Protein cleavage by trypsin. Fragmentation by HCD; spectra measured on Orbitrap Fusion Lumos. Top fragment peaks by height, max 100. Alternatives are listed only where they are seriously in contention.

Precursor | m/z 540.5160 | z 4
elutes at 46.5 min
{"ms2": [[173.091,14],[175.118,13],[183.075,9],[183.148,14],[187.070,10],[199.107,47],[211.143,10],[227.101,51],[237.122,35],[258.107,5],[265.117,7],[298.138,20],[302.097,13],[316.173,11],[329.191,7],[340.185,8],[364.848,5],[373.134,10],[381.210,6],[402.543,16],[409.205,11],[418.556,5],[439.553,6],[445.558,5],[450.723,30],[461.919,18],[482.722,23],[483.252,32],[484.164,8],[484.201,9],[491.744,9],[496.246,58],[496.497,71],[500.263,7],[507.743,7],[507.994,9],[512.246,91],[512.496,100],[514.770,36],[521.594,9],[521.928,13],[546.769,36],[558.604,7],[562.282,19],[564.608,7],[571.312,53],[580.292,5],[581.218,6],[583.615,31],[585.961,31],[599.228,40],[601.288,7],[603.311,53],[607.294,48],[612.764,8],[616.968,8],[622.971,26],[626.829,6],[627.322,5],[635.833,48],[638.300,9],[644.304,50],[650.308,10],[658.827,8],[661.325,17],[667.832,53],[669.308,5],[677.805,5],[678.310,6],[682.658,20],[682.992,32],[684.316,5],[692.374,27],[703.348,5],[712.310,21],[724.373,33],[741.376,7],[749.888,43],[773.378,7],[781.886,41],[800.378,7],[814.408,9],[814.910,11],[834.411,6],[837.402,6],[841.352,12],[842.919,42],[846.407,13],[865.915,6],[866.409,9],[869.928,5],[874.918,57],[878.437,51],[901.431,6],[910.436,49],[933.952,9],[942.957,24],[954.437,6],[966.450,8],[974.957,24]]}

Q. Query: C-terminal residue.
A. Arginine, i.e. R.

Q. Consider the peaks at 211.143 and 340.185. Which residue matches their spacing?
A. The residue matching the gap of 129.042 is glutamate (E), residue mass 129.043.

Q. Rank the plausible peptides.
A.
1. LPEAGEDLELKM(ox)GENWRR (confidence 99%)

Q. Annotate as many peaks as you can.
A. 175.118: y1, 183.148: a2, 211.143: b2, 258.107: internal-EAG, 298.138: internal-PEA, 302.097: internal-GED, 316.173: y4 2+, 340.185: b3, 364.848: y8 3+, 373.134: internal-AGED, 402.543: y9 3+, 409.205: y6 2+, 445.558: y10 3+, 450.723: y7-CH4SO 2+, 482.722: y7 2+, 483.252: y11 3+, 484.201: internal-PEAGE, 512.246: y17 4+, 512.496: y17 4+ isotope, 514.770: y8-CH4SO 2+, 521.594: y12 3+, 521.928: y12 3+ isotope, 546.769: y8 2+, 564.608: y13 3+, 571.312: y9-CH4SO 2+, 583.615: y14 3+, 599.228: internal-PEAGED, 603.311: y9 2+, 607.294: y15 3+, 635.833: y10-CH4SO 2+, 650.308: y16 3+, 658.827: y10-H2O 2+, 667.832: y10 2+, 682.658: y17 3+, 682.992: y17 3+ isotope, 684.316: a7, 692.374: y11-CH4SO 2+, 712.310: b7, 724.373: y11 2+, 749.888: y12-CH4SO 2+, 773.378: y12-NH3 2+, 781.886: y12 2+, 800.378: y6-NH3, 814.408: y13-CH4SO 2+, 814.910: y13-CH4SO 2+ isotope, 837.402: y13-H2O 2+, 842.919: y14-CH4SO 2+, 846.407: y13 2+, 865.915: y14-H2O 2+, 866.409: y14-NH3 2+, 874.918: y14 2+, 878.437: y15-CH4SO 2+, 901.431: y15-H2O 2+, 910.436: y15 2+, 942.957: y16-CH4SO 2+, 954.437: b9, 966.450: y16-NH3 2+, 974.957: y16 2+